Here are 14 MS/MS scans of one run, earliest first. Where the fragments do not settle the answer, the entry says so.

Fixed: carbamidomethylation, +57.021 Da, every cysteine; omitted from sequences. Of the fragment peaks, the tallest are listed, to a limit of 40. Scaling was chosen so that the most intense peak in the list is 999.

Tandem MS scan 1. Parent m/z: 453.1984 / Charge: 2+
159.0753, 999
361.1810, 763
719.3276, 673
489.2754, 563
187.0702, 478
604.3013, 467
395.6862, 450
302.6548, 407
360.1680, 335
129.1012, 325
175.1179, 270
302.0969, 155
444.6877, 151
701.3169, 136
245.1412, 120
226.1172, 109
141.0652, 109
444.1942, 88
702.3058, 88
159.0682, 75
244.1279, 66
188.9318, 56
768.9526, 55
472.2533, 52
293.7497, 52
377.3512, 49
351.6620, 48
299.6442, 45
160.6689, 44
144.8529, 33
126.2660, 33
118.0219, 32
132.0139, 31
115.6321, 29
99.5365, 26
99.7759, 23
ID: DADDKGER (confidence 0.99)
Labelled peaks: 159.0753 (a2); 175.1179 (y1); 187.0702 (b2); 244.1279 (DK internal); 245.1412 (y4²⁺); 302.0969 (b3); 302.6548 (y5²⁺); 360.1680 (y6²⁺); 361.1810 (y3); 395.6862 (y7²⁺); 444.1942 (precursor-H2O²⁺); 444.6877 (precursor-NH3²⁺); 472.2533 (y4-NH3); 489.2754 (y4); 604.3013 (y5); 701.3169 (y6-H2O); 702.3058 (y6-NH3); 719.3276 (y6)

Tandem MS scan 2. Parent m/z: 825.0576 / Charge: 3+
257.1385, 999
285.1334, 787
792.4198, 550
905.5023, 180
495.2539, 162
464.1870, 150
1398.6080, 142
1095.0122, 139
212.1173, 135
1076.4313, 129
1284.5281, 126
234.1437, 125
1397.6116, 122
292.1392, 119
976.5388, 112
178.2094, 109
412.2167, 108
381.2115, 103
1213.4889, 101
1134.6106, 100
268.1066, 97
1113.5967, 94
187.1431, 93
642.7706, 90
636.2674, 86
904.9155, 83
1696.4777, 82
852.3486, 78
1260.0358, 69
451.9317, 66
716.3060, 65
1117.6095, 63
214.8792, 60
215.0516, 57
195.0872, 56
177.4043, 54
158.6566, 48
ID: HFPGHGDTATDSHHALPTVNFSK (confidence 0.90)
Labelled peaks: 195.0872 (GH internal); 234.1437 (y2); 257.1385 (a2); 285.1334 (b2); 292.1392 (PGH internal); 381.2115 (y3); 412.2167 (PTVN internal); 464.1870 (PGHGD internal); 495.2539 (y4); 792.4198 (y7); 905.5023 (y8); 976.5388 (y9); 1095.0122 (y21²⁺); 1113.5967 (y10)

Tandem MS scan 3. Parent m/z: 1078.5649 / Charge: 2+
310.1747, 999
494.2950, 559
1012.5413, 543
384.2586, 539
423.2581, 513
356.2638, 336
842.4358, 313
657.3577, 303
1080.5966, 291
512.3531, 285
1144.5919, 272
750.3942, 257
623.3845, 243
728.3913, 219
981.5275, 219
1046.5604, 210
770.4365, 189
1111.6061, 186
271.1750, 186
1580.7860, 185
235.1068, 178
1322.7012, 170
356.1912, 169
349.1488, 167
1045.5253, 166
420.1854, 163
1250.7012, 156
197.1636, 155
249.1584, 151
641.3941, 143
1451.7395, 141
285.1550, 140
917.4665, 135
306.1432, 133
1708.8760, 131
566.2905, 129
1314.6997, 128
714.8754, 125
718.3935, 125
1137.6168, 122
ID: KAALKEEM[Oxidation]QVGINAYALYK (confidence 0.99)
Labelled peaks: 235.1068 (AY internal); 271.1750 (b3); 285.1550 (QVG internal); 306.1432 (AYA internal); 310.1747 (y2); 349.1488 (NAY internal); 356.1912 (GINA internal); 356.2638 (a4); 384.2586 (b4); 420.1854 (NAYA internal); 423.2581 (y3); 494.2950 (y4); 512.3531 (b5); 623.3845 (b6-H2O); 641.3941 (b6); 657.3577 (y5); 714.8754 (b13²⁺); 728.3913 (y6); 750.3942 (b14²⁺); 770.4365 (b7); 842.4358 (y7); 917.4665 (b8); 981.5275 (b9-CH4SO); 1012.5413 (y9); 1045.5253 (b9); 1080.5966 (b10-CH4SO); 1111.6061 (y10); 1137.6168 (b11-CH4SO); 1144.5919 (b10); 1250.7012 (b12-CH4SO); 1314.6997 (b12); 1322.7012 (y12-CH4SO); 1451.7395 (y13-CH4SO); 1580.7860 (y14-CH4SO); 1708.8760 (y15-CH4SO)

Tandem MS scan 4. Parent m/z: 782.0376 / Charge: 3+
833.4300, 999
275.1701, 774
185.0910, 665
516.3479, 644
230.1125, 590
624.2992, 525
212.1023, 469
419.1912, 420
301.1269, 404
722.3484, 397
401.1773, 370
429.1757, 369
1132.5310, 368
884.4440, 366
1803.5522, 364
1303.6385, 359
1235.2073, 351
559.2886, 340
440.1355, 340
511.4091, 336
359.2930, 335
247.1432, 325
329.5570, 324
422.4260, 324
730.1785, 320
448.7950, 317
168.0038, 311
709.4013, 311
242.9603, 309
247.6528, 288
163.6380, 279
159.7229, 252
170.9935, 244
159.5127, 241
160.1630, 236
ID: QTSFLYHTGLDTM[Oxidation]SDDLKGAK (confidence 0.60); alternatively something else (confidence 0.40)
Labelled peaks: 212.1023 (b2-H2O); 230.1125 (b2); 275.1701 (y3); 516.3479 (y5); 559.2886 (b5-H2O); 722.3484 (b6-H2O); 833.4300 (y8)

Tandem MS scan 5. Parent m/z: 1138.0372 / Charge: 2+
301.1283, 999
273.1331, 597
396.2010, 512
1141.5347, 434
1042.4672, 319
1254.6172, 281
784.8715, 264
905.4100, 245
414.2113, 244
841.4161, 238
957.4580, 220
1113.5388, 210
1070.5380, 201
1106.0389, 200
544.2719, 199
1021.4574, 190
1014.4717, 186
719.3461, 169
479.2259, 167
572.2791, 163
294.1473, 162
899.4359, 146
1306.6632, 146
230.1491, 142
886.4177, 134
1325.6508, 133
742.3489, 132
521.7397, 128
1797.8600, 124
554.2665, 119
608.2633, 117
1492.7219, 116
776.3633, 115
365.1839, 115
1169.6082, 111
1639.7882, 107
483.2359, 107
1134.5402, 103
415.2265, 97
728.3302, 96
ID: HYISAFGEHVIANEVENAM[Oxidation]K (confidence 0.99)
Labelled peaks: 230.1491 (y2-CH4SO); 273.1331 (a2); 294.1473 (y2); 301.1283 (b2); 365.1839 (y3); 396.2010 (b3-H2O); 414.2113 (b3); 415.2265 (y4-CH4SO); 479.2259 (y4); 483.2359 (b4-H2O); 544.2719 (y5-CH4SO); 554.2665 (b5-H2O); 572.2791 (b5); 608.2633 (y5); 719.3461 (b6); 776.3633 (b7); 784.8715 (b14²⁺); 886.4177 (y8-CH4SO); 905.4100 (b8); 957.4580 (y9-CH4SO); 1014.4717 (a9); 1021.4574 (y9); 1042.4672 (b9); 1070.5380 (y10-CH4SO); 1106.0389 (precursor-CH4SO²⁺); 1113.5388 (a10); 1134.5402 (y10); 1141.5347 (b10); 1169.6082 (y11-CH4SO); 1254.6172 (b11); 1306.6632 (y12-CH4SO); 1325.6508 (b12); 1492.7219 (y14-CH4SO); 1639.7882 (y15-CH4SO); 1797.8600 (y17-CH4SO)

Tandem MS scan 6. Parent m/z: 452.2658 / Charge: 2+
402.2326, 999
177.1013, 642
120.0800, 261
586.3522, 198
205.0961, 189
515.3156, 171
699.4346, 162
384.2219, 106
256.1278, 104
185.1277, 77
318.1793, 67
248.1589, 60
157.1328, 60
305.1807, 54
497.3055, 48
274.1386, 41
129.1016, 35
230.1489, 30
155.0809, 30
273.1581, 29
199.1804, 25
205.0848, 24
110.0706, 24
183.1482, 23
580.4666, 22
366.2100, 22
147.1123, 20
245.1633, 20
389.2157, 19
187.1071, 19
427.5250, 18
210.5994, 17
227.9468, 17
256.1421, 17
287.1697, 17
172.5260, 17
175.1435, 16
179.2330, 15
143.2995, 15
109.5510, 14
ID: GFLAIPGTK (confidence 0.99)
Labelled peaks: 120.0800 (Imm-F); 129.1016 (y1-H2O); 147.1123 (y1); 155.0809 (PG internal); 157.1328 (LA-CO internal); 177.1013 (a2); 185.1277 (LA internal); 205.0961 (b2); 230.1489 (y2-H2O); 248.1589 (y2); 256.1278 (PGT internal); 287.1697 (y3-H2O); 305.1807 (y3); 318.1793 (b3); 384.2219 (y4-H2O); 389.2157 (b4); 402.2326 (y4); 497.3055 (y5-H2O); 515.3156 (y5); 586.3522 (y6); 699.4346 (y7)

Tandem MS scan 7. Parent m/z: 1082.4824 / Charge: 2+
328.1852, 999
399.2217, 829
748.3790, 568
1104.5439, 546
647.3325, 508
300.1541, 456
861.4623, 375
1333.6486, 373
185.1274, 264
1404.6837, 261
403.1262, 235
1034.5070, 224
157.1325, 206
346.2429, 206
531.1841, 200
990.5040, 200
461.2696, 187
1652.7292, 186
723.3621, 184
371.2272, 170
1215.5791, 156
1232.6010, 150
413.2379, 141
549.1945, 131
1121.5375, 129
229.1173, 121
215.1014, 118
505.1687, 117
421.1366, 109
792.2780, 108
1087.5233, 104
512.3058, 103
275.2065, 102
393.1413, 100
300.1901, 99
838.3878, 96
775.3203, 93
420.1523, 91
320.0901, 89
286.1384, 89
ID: AIDDNYSTYSPVDGYQDLK (confidence 0.90)
Labelled peaks: 157.1325 (a2); 185.1274 (b2); 300.1541 (b3); 723.3621 (y6); 838.3878 (y7); 1034.5070 (y9); 1121.5375 (y10)

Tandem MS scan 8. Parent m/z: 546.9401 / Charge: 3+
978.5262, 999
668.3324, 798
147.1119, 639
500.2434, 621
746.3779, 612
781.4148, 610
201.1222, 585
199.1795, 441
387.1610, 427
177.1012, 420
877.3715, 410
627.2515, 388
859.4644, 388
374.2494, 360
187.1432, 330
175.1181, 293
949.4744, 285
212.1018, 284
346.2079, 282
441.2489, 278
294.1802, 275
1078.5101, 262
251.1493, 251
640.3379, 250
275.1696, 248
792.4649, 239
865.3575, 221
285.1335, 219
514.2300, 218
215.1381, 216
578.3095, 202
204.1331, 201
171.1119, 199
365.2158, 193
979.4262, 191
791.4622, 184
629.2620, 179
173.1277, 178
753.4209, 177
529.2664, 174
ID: GFKDIEEEIHFFK (confidence 0.98)
Labelled peaks: 147.1119 (y1); 177.1012 (a2); 294.1802 (y2); 441.2489 (y3); 578.3095 (y4); 949.4744 (y7); 1078.5101 (y8)

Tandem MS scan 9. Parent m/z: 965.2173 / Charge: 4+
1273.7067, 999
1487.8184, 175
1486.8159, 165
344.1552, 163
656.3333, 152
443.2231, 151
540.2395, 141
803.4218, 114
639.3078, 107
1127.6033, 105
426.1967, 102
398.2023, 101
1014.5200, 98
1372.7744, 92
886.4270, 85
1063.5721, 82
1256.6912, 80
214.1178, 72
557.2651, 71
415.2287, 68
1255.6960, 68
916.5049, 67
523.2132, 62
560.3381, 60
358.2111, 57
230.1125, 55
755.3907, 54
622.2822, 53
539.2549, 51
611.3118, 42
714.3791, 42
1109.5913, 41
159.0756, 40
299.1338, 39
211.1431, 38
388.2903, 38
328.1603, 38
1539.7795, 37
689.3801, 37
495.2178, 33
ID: KFM[Oxidation]AEM[Oxidation]KPNSVAVFNSNDIYPISADSTLPFAQHR (confidence 0.60); alternatively something else (confidence 0.40)
Labelled peaks: 639.3078 (b11-H2O²⁺); 656.3333 (y12-H2O²⁺); 755.3907 (y6); 1539.7795 (y14)

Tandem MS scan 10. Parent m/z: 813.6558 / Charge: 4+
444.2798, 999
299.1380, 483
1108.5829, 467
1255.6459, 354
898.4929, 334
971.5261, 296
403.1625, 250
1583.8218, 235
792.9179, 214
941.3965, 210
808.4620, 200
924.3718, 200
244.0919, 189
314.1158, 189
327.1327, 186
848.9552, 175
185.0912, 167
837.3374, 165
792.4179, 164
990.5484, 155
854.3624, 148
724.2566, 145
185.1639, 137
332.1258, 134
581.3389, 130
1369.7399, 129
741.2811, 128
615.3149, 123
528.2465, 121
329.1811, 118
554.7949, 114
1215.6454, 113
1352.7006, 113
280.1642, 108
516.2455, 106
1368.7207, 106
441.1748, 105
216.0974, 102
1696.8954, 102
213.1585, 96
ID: YYNEGNISPSM[Oxidation]AIVLSQLFHYNLHPSIK (confidence 0.99)
Labelled peaks: 185.0912 (SP internal); 185.1639 (IV-CO internal); 213.1585 (IV internal); 216.0974 (SQ internal); 244.0919 (NE internal); 299.1380 (a2); 314.1158 (PSM[Oxidation]-H2O internal); 327.1327 (b2); 329.1811 (LSQ internal); 332.1258 (PSM[Oxidation] internal); 403.1625 (PSM[Oxidation]A internal); 441.1748 (b3); 444.2798 (y4); 516.2455 (PSM[Oxidation]AI internal); 554.7949 (y9²⁺); 581.3389 (y5); 615.3149 (PSM[Oxidation]AIV internal); 724.2566 (b6-NH3); 741.2811 (b6); 792.4179 (y13²⁺); 792.9179 (y13²⁺+i); 808.4620 (y7); 837.3374 (b7-NH3); 848.9552 (y14²⁺); 854.3624 (b7); 898.4929 (y15²⁺); 924.3718 (b8-NH3); 941.3965 (b8); 971.5261 (y8); 990.5484 (y17²⁺); 1108.5829 (y9); 1255.6459 (y10); 1368.7207 (y11); 1583.8218 (y13); 1696.8954 (y14)

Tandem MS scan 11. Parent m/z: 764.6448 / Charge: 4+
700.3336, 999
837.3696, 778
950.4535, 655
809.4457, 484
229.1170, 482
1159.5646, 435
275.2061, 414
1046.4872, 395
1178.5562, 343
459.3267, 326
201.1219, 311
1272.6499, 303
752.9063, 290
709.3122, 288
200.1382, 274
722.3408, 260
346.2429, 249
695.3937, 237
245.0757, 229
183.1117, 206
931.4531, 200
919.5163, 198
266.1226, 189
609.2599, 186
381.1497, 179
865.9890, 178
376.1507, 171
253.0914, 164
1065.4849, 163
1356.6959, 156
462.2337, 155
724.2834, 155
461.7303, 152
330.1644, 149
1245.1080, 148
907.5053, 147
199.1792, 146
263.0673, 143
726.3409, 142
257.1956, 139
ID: LDEVDHQILDM[Oxidation]LIDNTRVPFTDIAKK (confidence 0.99)
Labelled peaks: 200.1382 (AK internal); 201.1219 (a2); 229.1170 (b2); 245.0757 (DE internal); 253.0914 (DH internal); 257.1956 (y2-H2O); 263.0673 (DM[Oxidation] internal); 266.1226 (HQ internal); 275.2061 (y2); 330.1644 (a3); 346.2429 (y3); 376.1507 (LDM[Oxidation] internal); 381.1497 (DHQ internal); 459.3267 (y4); 695.3937 (y12²⁺); 709.3122 (b6); 752.9063 (y13²⁺); 809.4457 (y14²⁺); 837.3696 (b7); 865.9890 (y15²⁺); 919.5163 (y8); 950.4535 (b8); 1178.5562 (b10)

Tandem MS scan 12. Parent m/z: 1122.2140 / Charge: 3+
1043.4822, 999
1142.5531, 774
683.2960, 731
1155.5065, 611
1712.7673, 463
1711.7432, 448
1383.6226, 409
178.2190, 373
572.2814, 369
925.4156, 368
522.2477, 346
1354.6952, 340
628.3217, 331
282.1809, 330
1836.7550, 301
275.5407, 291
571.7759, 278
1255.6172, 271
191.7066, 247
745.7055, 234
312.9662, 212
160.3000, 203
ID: ELVKDEEAEVIVLSVGAEADITELESYEER (confidence 0.90)
Labelled peaks: 522.2477 (b9²⁺); 571.7759 (b10²⁺); 572.2814 (b10²⁺+i); 628.3217 (b11²⁺); 683.2960 (y5); 925.4156 (y7); 1043.4822 (b9); 1142.5531 (b10); 1155.5065 (y9); 1255.6172 (b11); 1354.6952 (b12); 1383.6226 (y11); 1711.7432 (y15)

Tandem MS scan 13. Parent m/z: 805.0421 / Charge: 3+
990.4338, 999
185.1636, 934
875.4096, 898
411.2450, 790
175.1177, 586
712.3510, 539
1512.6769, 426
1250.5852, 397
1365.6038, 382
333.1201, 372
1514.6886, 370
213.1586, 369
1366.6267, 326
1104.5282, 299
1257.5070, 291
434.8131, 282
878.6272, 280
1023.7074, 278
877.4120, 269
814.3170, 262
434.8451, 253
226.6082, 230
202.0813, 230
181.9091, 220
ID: LVNSMQEVFDFIDYWDVHR (confidence 0.99)
Labelled peaks: 175.1177 (y1); 185.1636 (a2); 202.0813 (NS internal); 213.1586 (b2); 333.1201 (NSM internal); 411.2450 (y3); 712.3510 (y5); 875.4096 (y6); 990.4338 (y7); 1250.5852 (y9); 1365.6038 (y10); 1512.6769 (y11)

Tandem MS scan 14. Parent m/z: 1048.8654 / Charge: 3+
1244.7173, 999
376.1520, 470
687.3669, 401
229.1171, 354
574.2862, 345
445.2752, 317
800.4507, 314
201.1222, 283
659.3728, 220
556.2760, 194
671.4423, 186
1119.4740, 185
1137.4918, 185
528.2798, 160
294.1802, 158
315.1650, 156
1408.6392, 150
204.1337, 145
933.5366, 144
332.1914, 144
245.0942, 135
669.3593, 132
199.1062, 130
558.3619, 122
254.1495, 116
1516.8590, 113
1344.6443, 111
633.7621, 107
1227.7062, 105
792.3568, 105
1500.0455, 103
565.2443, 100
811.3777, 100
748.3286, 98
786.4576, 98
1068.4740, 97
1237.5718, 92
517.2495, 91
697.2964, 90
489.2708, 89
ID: DIM[Oxidation]PM[Oxidation]SIHDLGNSSVATVPTLFDLILQGK (confidence 0.90)
Labelled peaks: 199.1062 (PT internal); 201.1222 (a2); 204.1337 (y2); 229.1171 (b2); 245.0942 (M[Oxidation]P internal); 315.1650 (y3-NH3); 332.1914 (y3); 376.1520 (b3); 445.2752 (y4); 489.2708 (LFDL internal); 558.3619 (y5); 574.2862 (PTLFD internal); 671.4423 (y6); 687.3669 (PTLFDL internal); 697.2964 (PM[Oxidation]SIHD internal); 933.5366 (y8); 1237.5718 (b23²⁺); 1244.7173 (y11)

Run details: Organism of origin: Flavobacterium johnsoniae UW101. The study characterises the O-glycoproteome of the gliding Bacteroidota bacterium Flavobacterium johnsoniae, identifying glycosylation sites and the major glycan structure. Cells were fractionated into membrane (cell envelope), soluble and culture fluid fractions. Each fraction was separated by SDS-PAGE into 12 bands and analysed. The sample: strain: UW101; material: soluble fraction; extract: SDS-PAGE gel bands, trypsin digest. The proteins were cleaved with trypsin. Spectra were acquired on Orbitrap Fusion Lumos.